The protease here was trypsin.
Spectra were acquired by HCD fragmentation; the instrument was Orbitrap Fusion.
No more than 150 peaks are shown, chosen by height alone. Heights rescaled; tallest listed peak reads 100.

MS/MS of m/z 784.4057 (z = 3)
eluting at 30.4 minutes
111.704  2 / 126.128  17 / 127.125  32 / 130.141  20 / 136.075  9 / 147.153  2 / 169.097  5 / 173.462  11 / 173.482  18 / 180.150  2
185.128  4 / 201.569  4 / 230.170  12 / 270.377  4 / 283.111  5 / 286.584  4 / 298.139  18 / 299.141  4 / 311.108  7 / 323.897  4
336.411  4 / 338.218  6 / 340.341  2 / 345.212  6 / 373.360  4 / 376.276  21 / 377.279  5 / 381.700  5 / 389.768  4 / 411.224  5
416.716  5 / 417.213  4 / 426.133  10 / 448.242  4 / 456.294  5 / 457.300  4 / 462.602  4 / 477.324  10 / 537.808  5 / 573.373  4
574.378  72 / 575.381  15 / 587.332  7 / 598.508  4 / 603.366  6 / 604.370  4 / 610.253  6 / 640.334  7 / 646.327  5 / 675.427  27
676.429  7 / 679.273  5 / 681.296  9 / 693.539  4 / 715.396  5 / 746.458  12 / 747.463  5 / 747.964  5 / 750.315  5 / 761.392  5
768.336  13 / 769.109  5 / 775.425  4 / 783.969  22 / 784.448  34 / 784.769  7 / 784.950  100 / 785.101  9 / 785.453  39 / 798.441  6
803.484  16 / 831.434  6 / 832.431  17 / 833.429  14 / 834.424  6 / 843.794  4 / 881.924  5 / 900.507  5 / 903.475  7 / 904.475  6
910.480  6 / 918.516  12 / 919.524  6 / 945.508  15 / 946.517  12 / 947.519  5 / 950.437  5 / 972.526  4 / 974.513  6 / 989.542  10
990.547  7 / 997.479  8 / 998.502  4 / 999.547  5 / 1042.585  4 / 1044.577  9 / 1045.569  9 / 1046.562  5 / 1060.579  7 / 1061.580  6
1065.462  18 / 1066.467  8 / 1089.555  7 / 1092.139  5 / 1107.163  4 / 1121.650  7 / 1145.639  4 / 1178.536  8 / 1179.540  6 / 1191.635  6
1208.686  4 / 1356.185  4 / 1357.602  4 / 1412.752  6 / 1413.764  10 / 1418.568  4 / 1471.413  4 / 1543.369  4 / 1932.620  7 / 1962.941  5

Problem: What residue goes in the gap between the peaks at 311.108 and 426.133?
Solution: The interval measures 115.025 and matches aspartate (D), residue mass 115.027.

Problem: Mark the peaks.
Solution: 376.276 -> y1 +K[TMT6plex] | 477.324 -> y2 +T | 574.378 -> y3 +P | 675.427 -> y4 +T | 338.218 -> y4(2+) | 746.458 -> y5 +A | 803.484 -> y6 +G | 918.516 -> y7 +D | 989.542 -> y8 +A | 1060.579 -> y9 +A | 587.332 -> y10(2+) +L | 311.108 -> b2 +M[Oxidation]Y | 426.133 -> b3 +D | 610.253 -> b5 +LA | 681.296 -> b6 +A | 768.336 -> b7 +S | 1065.462 -> b10 +PAE | 1178.536 -> b11 +I | 900.507 -> y7-18 | 972.526 -> y8-17 | 1042.585 -> y9-18 | 750.315 -> b7-18 | 283.111 -> a2 | 169.097 -> int PA | 185.128 -> int LA | 298.139 -> int PAE | 411.224 -> int PAEI | 136.075 -> imm Y | 230.170 -> whole tag | 126.128 -> reporter | 127.125 -> reporter | 130.141 -> reporter | 299.141 -> int PAE 13C | 377.279 -> y1 13C | 575.381 -> y3 13C | 676.429 -> y4 13C | 747.463 -> y5 13C | 919.524 -> y7 13C | 990.547 -> y8 13C | 1061.580 -> y9 13C | 1066.467 -> b10 13C | 1179.540 -> b11 13C

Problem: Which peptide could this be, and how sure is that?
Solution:
1. M[Oxidation]YDLAASPAEILAADGATPTK[TMT6plex] [very high, 99%]